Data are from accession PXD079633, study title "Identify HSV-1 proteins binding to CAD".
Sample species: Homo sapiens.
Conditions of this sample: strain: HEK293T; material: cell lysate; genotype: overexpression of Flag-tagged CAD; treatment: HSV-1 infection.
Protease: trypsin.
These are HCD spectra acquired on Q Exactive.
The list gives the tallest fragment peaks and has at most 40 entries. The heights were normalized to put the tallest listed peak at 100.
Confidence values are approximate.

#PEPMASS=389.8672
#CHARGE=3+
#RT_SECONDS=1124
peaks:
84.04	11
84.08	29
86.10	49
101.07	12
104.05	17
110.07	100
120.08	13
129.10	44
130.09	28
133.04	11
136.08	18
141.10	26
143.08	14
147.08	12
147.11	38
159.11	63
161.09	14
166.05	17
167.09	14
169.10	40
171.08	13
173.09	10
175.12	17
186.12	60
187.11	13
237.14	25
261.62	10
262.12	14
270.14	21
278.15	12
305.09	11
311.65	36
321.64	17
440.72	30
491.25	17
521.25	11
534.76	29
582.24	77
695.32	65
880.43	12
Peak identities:
84.08: imm. K-NH3
86.10: imm. L/I
104.05: imm. M
129.10: y1-H2O+
130.09: y1-NH3+
133.04: imm. C(cam)
147.11: y1+
159.11: a2+
169.10: b2-H2O+
187.11: b2+
237.14: b4++
270.14: b3-H2O+
278.15: y2+
305.09: int(GSC(cam))
440.72: y7++
491.25: y8++
534.76: y9++
582.24: y5+
695.32: y6+
880.43: y7+
Top hit: VSTK(cam)IGSC(cam)MK
Certainty: good
Next best: none
Share of listed intensity explained: 59%; Bond coverage: 7 of 9; Organism: Homo sapiens; Neutral mass: 1166.580 Da